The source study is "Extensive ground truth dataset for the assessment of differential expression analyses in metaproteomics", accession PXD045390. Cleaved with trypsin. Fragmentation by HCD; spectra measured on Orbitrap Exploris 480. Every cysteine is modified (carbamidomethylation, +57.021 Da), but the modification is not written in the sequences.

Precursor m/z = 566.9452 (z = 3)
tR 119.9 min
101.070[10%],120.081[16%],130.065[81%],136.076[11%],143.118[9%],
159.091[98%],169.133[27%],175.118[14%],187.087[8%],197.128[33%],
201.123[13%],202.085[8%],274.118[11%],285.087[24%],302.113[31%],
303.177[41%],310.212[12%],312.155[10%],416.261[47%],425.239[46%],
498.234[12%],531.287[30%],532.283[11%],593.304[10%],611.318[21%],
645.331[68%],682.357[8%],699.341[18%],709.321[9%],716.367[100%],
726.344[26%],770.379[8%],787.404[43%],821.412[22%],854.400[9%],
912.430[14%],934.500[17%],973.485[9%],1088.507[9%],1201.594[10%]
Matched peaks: 175.118 is y1 +R, 303.177 is y3 +GA, 416.261 is y4 +L, 531.287 is y5 +D, 645.331 is y6 +N, 716.367 is y7 +A, 787.404 is y8 +A, 973.485 is y9 +W, 1088.507 is y10 +D, 1201.594 is y11 +I, 302.113 is b2 +WD, 498.234 is b4 +PV, 611.318 is b5 +I, 726.344 is b6 +D, 912.430 is b7 +W, 699.341 is y7-17, 770.379 is y8-17, 593.304 is b5-18, 274.118 is a2, 169.133 is internal-PV-28, 197.128 is internal-PV, 310.212 is internal-PVI, 312.155 is internal-DPV, 425.239 is internal-DPVI, 682.357 is internal-PVIDWA, 159.091 is imm W
Candidate: WDPVIDWAANDLGAR
Estimated probability: 99%
Error: -1.4 ppm | Bonds covered: 11 of 14 | Precursor neutral mass: 1697.814 Da | Residues the ladder does not order: W1-D2, P3-V4, G13-A14